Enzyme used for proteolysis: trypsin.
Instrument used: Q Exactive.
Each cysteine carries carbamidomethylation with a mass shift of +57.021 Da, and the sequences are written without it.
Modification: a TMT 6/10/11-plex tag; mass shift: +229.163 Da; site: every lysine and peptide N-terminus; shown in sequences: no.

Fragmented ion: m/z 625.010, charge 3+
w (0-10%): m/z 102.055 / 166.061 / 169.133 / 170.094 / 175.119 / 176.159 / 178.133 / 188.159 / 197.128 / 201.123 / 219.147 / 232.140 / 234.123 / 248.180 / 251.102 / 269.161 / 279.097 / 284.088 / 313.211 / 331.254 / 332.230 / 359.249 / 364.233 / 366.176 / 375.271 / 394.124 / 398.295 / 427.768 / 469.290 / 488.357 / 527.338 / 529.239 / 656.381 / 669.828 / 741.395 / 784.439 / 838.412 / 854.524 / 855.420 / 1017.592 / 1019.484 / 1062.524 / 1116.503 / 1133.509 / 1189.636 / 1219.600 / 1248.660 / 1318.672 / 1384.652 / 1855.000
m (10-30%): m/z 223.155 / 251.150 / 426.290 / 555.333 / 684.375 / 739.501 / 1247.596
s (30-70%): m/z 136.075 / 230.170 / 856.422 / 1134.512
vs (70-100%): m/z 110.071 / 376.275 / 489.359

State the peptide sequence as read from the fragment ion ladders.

The precursor is at m/z 625.010, its charge is 3+, and its neutral mass is 1872.008 Da.

From the C-terminus, the y series, with water plus one proton (19.018) as its origin:
y1 376.275: +357.257 = K(+229.16)
y2 489.359: +113.084 = L/I
y4 739.501: +250.142 = a gap consistent with H + L/I
y5 854.524: +115.023 = D
y6 1017.592: +163.068 = Y
y8 1189.636: +172.044 = a gap consistent with D + G
y9 1318.672: +129.036 = E
What remains between the final y ion and the whole peptide (MH+)? 554.34 = an unassigned stretch

The b series is read from the N-terminus and starts from a proton (1.007):
b2 426.290: +425.283 = a gap consistent with P + V, after taking off the terminal +229.16
b3 555.333: +129.043 = E
b4 684.375: +129.042 = E
b5 741.395: +57.020 = G
b6 856.422: +115.027 = D
b7 1019.484: +163.062 = Y
b8 1134.512: +115.028 = D
b9 1247.596: +113.084 = L/I
b10 1384.652: +137.056 = H
Delta (MH+ - H2O - last b): 470.35 = a gap consistent with K(+229.16) + L/I

Putting the steps together: [gap 425.283]EEGDYDLHLK. This is not a full sequence. Leu and Ile weigh the same, so both are written L.

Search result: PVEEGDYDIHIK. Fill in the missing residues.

425.283 Da is (+229.16)-PV, whose residues add up to 425.284.
Calculated mass 1872.003 Da; observed 1872.008 Da.

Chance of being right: 0.99
Peak assignments:
110.07 → immonium H
489.36 → y2
376.28 → y1
1134.51 → b8
856.42 → b6
136.08 → immonium Y
230.17 → cleaved tag
251.15 → internal IH
223.16 → internal IH-CO
739.50 → y4
1247.60 → b9
555.33 → b3
426.29 → b2
684.38 → b4
279.10 → internal DY
1017.59 → y6
741.40 → b5
398.30 → a2
1019.48 → b7
1384.65 → b10
102.06 → immonium E
364.23 → internal IHI
854.52 → y5
1116.50 → b8-H2O
1219.60 → a9
251.10 → internal DY-CO
527.34 → a3
359.25 → y1-NH3
1189.64 → y8
838.41 → b6-H2O
427.77 → y5^2
656.38 → a4
366.18 → internal DIH
394.12 → internal DYD
529.24 → internal YDIH
1318.67 → y9